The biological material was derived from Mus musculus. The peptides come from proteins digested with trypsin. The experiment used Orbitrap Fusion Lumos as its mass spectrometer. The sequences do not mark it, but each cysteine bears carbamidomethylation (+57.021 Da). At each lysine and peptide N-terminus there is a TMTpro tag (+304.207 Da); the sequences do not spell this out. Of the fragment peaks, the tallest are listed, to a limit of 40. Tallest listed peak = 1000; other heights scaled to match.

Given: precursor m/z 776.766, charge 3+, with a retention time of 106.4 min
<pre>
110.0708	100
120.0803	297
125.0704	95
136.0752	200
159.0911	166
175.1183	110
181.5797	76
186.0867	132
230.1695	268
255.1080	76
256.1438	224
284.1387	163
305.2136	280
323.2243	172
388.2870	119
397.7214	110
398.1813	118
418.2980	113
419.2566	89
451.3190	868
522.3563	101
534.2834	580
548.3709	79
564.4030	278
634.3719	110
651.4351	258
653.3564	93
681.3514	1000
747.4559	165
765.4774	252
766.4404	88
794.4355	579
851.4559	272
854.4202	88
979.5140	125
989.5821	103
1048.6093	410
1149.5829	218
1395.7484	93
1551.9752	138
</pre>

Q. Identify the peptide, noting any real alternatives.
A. {"NDFIGQSTIPWNSLK": "secure"}

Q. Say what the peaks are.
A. y1 (451.3190), y2 (564.4030), y3 (651.4351), y4 (765.4774), y6 (1048.6093), b1 (419.2566), b2 (534.2834), b3 (681.3514), b4 (794.4355), b5 (851.4559), b6 (979.5140), b8-H2O (1149.5829), a3 (653.3564), a4 (766.4404), GQ internal (186.0867), PW-CO internal (256.1438), PW internal (284.1387), PWN internal (398.1813), immonium F (120.0803), immonium W (159.0911), tag ion (305.2136)

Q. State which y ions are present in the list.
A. y1, y2, y3, y4 and y6.

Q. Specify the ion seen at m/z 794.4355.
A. mz=794.4355; ion=b4; description=the first 4 residues (NDFI), charge 1+